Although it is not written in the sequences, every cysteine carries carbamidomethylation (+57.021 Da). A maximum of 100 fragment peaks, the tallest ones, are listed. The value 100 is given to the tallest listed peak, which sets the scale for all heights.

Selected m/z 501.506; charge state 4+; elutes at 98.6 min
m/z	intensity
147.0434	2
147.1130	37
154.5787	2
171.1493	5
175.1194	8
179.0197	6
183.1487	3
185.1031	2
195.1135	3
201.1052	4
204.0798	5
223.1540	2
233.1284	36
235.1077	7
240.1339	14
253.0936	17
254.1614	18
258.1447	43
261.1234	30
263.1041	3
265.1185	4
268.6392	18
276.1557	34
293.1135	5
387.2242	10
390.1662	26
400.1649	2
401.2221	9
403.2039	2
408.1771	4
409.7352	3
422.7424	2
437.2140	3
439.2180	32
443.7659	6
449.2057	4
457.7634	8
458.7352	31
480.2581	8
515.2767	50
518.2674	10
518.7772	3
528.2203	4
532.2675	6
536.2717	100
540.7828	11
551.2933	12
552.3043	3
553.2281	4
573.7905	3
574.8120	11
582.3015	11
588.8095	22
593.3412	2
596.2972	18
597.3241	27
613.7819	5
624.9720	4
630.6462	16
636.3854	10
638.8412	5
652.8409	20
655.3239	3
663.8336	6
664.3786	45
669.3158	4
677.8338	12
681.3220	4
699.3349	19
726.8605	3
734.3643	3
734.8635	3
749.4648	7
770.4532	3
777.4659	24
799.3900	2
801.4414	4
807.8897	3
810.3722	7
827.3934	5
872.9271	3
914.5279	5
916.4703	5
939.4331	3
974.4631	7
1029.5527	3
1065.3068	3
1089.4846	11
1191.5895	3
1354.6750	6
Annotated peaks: 147.1130 [y1], 175.1194 [b3-H2O++], 183.1487 [a2], 233.1284 [internal-YP-CO], 235.1077 [internal-DF-CO], 253.0936 [internal-HD], 254.1614 [internal-PR], 258.1447 [y2-H2O], 261.1234 [internal-YP], 263.1041 [internal-DF], 265.1185 [internal-YE-CO], 268.6392 [y4++], 276.1557 [y2], 293.1135 [internal-YE], 390.1662 [internal-PYE], 400.1649 [internal-HDF], 437.2140 [internal-ALHD], 439.2180 [y3], 457.7634 [b8++], 480.2581 [internal-PRPE], 515.2767 [b9++], 518.2674 [y4-H2O], 528.2203 [internal-HDFQ], 536.2717 [y4], 551.2933 [internal-PRPEA], 553.2281 [internal-YPYE], 588.8095 [b10++], 593.3412 [b5], 613.7819 [y9++], 630.6462 [y15+++], 636.3854 [a6], 652.8409 [b11++], 664.3786 [b6], 681.3220 [y5-H2O], 699.3349 [y5], 734.3643 [b12++], 734.8635 [b12++ iso1], 749.4648 [a7], 777.4659 [b7], 810.3722 [y6-NH3], 827.3934 [y6], 914.5279 [b8], 974.4631 [y7], 1029.5527 [b9], 1089.4846 [y8]
Call: LPRPEALHDFQYPYEK, probability 99%
Chemical formula: C94H135N23O26
Bonds covered: 12 of 15
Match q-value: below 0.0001
From protein: Phosphatidylethanolamine-binding protein (LtaPh_3218800, A0A640KQW7)
Position in protein: 109-124
Protein's organism: Leishmania tarentolae
Order taken from the database: P2-E5

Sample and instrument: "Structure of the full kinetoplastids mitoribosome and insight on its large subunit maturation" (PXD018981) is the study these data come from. Organisms in this study: Leishmania tarentolae and Trypanosoma cruzi cruzi. For digestion, trypsin was used. For these measurements the instrument was Q Exactive.